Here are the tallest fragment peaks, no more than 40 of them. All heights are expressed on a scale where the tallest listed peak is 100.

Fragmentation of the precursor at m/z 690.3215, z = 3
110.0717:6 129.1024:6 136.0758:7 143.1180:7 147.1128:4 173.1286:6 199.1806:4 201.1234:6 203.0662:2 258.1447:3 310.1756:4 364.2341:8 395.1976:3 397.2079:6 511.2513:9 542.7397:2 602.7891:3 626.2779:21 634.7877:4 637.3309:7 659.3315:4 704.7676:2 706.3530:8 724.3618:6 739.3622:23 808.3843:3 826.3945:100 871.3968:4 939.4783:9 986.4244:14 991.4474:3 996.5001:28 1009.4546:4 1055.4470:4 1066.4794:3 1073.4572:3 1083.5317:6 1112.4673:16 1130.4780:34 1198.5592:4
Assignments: 147.1128 -> y1 +K; 310.1756 -> y2 +Y; 397.2079 -> y3 +S; 511.2513 -> y4 +N; 626.2779 -> y5 +D; 739.3622 -> y6 +L; 826.3945 -> y7 +S; 939.4783 -> y8 +I; 996.5001 -> y9 +G; 1083.5317 -> y10 +S; 1198.5592 -> y11 +D; 364.2341 -> b3 +IIH; 637.3309 -> b6 +GSE; 724.3618 -> b7 +S; 871.3968 -> b8 +M[+15.9949]; 986.4244 -> b9 +D; 1073.4572 -> b10 +S; 1130.4780 -> b11 +G; 129.1024 -> y1-H2O; 808.3843 -> y7-H2O; 706.3530 -> b7-H2O; 1009.4546 -> b10-CH4SO; 1055.4470 -> b10-H2O; 1066.4794 -> b11-CH4SO; 1112.4673 -> b11-H2O; 199.1806 -> a2; 173.1286 -> IS-CO internal; 201.1234 -> IS internal; 203.0662 -> DS internal; 258.1447 -> SGI internal; 110.0717 -> immonium H; 136.0758 -> immonium Y
Proposed sequence: IIHGSESM[+15.9949]DSGISLDNSYK
Conf.: firm
PTMs: oxidation on M8 | Theoretical neutral mass: 2067.9419 Da | Share of listed intensity explained: 93% | Backbone bonds with an ion: 14 of 18 | Species: Homo sapiens | Precursor neutral mass: 2067.943 Da | Residues the ladder does not order: I1-H3, G4-E6

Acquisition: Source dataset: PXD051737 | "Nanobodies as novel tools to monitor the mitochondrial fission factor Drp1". The sample analysed here came from Homo sapiens. Conditions of this sample: strain: HEK293; material: cell lysate pull-down (bound fraction); extract: nanotrap immunoprecipitation. Peptides were generated by digestion with trypsin. Recorded on Q Exactive HF. Fragments with a clear isotope pattern were recalculated as singly charged ions.